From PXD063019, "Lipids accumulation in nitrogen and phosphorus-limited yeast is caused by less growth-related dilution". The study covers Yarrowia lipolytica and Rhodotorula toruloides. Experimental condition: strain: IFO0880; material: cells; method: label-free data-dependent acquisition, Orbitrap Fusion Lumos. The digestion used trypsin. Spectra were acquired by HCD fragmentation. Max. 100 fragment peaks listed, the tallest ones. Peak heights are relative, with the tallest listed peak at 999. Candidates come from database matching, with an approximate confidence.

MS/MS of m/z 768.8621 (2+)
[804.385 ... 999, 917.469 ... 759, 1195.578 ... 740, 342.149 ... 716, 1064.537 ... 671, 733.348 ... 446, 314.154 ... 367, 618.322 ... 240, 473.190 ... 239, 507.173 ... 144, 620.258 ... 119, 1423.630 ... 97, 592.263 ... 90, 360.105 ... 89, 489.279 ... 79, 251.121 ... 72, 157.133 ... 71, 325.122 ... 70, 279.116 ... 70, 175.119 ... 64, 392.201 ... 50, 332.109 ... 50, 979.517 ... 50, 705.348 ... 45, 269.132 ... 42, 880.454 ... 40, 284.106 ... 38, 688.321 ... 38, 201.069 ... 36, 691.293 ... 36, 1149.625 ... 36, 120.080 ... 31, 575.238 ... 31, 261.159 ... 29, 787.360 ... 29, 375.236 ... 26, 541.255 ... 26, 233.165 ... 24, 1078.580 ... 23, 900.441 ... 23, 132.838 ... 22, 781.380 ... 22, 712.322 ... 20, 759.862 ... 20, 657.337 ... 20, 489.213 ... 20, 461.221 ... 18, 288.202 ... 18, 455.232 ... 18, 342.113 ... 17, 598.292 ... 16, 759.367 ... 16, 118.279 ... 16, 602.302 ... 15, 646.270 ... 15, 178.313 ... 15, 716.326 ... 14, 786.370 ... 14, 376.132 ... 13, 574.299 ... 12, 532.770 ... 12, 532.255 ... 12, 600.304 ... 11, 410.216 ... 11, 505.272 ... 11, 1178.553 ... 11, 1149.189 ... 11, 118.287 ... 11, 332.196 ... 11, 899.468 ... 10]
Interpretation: LC(nem)MFLADENSIR
Estimated confidence: 99%
Mods: N-ethylmaleimide on C2
Formula: C66H105N17O21S2
Mass error: -1.0 ppm
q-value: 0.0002
Ions assigned: 804.39 -> b6; 917.47 -> y8; 1195.58 -> y10; 342.15 -> b2; 1064.54 -> y9; 733.35 -> b5; 314.15 -> a2; 618.32 -> y5; 473.19 -> b3; 507.17 -> int(C(nem)MF); 620.26 -> b4; 1423.63 -> y11; 592.26 -> a4; 360.11 -> int(C(nem)M); 489.28 -> y4; 251.12 -> int(MF-CO); 279.12 -> int(MF); 175.12 -> y1; 392.20 -> int(MFL); 332.11 -> int(C(nem)M-CO); 705.35 -> a5; 120.08 -> imm(F); 261.16 -> int(FL); 787.36 -> y7-NH3; 375.24 -> y3; 233.17 -> int(FL-CO); 900.44 -> y8-NH3; 712.32 -> y11 2+; 759.86 -> precursor-H2O 2+; 288.20 -> y2; 598.29 -> y10 2+; 716.33 -> y6-NH3; 786.37 -> b6-H2O; 532.77 -> y9 2+; 1178.55 -> y10-NH3; 332.20 -> int(FLA); 899.47 -> y8-H2O
Likely interfering peptide: DSSVAVVVYDITNR [z=2] - 781.38 -> y6; 880.45 -> y7; 979.52 -> y8; 1149.63 -> y10